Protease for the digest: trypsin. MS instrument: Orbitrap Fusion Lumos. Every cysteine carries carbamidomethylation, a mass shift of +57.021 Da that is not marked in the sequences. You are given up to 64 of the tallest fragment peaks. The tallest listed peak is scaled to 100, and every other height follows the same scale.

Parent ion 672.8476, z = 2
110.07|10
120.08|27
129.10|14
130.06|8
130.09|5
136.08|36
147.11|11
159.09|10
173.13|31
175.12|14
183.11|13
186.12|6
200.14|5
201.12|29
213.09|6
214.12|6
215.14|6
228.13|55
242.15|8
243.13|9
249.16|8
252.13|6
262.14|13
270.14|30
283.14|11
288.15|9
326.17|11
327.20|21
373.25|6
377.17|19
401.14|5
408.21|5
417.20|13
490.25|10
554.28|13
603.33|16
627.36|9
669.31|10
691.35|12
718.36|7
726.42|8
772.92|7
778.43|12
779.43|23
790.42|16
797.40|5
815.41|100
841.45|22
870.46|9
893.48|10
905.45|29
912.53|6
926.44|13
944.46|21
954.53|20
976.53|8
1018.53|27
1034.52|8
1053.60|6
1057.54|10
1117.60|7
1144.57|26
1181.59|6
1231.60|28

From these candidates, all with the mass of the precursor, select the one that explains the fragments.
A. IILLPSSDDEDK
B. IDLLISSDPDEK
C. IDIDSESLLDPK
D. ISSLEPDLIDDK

The peptide is ISSLEPDLIDDK (D).

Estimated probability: 99%
Labelled peaks: 815.41 is y7, 173.13 is a2, 270.14 is b3-H2O, 201.12 is b2, 1231.60 is y11, 1144.57 is y10, 944.46 is y8, 377.17 is y3, 603.33 is y5, 129.10 is y1-H2O, 262.14 is y2, 926.44 is y8-H2O, 417.20 is internal SSLE, 183.11 is b2-H2O, 554.28 is internal PDLID, 326.17 is internal PDL, 147.11 is y1, 1057.54 is y9, 669.31 is internal PDLIDD, 490.25 is y4, 243.13 is internal LE, 288.15 is b3, 718.36 is y6, 215.14 is internal LE-CO, 213.09 is internal PD, 797.40 is y7-H2O, 408.21 is y7(2+), 130.09 is y1-NH3